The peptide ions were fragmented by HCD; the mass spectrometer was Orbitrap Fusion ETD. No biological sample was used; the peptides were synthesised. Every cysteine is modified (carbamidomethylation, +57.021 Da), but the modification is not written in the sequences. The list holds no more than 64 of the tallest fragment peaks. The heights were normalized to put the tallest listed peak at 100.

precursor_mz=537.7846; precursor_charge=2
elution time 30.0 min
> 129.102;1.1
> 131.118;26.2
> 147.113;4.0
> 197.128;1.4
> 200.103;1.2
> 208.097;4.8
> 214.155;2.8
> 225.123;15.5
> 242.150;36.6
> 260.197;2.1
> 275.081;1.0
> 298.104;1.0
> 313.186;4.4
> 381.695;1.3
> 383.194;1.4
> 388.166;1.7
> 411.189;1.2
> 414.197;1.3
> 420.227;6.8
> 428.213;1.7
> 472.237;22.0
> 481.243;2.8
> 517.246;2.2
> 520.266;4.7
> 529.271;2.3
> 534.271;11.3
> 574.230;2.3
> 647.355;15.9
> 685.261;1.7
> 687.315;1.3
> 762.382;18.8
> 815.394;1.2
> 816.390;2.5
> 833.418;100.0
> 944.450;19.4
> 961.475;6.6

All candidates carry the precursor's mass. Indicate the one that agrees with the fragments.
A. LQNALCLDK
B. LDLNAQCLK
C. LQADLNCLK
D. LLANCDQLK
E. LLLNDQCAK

Choice C, LQADLNCLK. b and y ions matched in the spectrum: 5 for A, 6 for B, 13 for C, 6 for D and 3 for E.

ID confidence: confident
Assignments: 129.10 is y1-18, 147.11 is y1, 200.10 is int. QA, 214.16 is a2, 225.12 is b2-17, 242.15 is b2, 260.20 is y2, 275.08 is int. NC, 313.19 is b3, 381.70 is y6(2+), 388.17 is int. LNC, 411.19 is b4-17, 414.20 is int. ADLN, 420.23 is y3, 428.21 is b4, 472.24 is y8-18(2+), 481.24 is y8(2+), 517.25 is y4-17, 529.27 is prec-17(2+), 534.27 is y4, 647.36 is y5, 762.38 is y6, 816.39 is y7-17, 833.42 is y7, 944.45 is y8-17, 961.48 is y8